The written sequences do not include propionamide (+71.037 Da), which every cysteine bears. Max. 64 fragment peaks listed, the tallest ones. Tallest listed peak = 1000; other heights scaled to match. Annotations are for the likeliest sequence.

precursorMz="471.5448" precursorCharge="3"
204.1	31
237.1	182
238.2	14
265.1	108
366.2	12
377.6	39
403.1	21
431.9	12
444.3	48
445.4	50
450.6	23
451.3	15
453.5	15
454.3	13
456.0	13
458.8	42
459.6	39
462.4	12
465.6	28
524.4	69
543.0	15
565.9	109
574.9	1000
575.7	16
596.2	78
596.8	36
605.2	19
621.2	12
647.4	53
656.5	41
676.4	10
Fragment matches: 204.1 y2, 403.1 y7²⁺, 524.4 y9²⁺, 574.9 y10²⁺, 656.5 y11²⁺, 265.1 b2, 458.8 y8-H2O²⁺, 565.9 y10-H2O²⁺, 647.4 y11-H2O²⁺, 596.2 b10-H2O²⁺, 237.1 a2
Ranked matches:
1. TYTIEAM(ox)MHDGK [0.50]
2. TYTIEAMM(ox)HDGK [0.50]
The fragments leave the site open.
Protein's organism: Clostridioides difficile

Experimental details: The sample analysed here came from Clostridioides difficile 630. Sample details: strain: 630Δerm; material: cells; extract: cytosolic protein fraction; medium: brain heart infusion (BHI) complex medium; time: late exponential phase; internal standard: 15N-labelled cells grown on 15N-CDCM. For digestion, trypsin was used. Mass spectrometer: LTQ Orbitrap Velos. Fragmentation method: CID. Fragments were measured at unit resolution, so match them within 0.5 m/z.